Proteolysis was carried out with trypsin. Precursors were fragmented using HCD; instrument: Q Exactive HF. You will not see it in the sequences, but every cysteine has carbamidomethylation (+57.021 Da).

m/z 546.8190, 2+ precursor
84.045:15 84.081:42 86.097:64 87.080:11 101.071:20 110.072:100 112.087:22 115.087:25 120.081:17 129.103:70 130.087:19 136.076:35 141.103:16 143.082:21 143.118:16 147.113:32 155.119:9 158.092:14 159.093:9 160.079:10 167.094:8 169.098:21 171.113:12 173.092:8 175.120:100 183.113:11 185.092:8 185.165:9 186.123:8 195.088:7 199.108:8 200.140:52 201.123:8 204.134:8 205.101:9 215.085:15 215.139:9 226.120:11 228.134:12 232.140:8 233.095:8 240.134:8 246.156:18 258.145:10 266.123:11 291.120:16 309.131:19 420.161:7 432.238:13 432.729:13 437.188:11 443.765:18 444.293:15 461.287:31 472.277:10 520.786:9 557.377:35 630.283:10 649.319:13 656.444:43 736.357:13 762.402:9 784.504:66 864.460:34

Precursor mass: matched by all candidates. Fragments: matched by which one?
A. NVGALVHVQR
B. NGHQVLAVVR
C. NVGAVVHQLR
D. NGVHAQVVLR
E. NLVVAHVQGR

Best fit: B
The number of matched b and y ions is 1 for A, 8 for B, 1 for C, 2 for D and 3 for E.

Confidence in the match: 99%
Annotation: immonium Q-NH3 at 84.045, immonium L/I at 86.097, immonium Q at 101.071, immonium H at 110.072, immonium R-NH3 at 112.087, y(1)-NH3 at 158.092, y(1) at 175.120, b(3)-H2O at 291.120, b(3) at 309.131, b(4)-NH3 at 420.161, b(4) at 437.188, y(4) at 444.293, y(8)++ at 461.287, y(5) at 557.377, y(6) at 656.444, y(7) at 784.504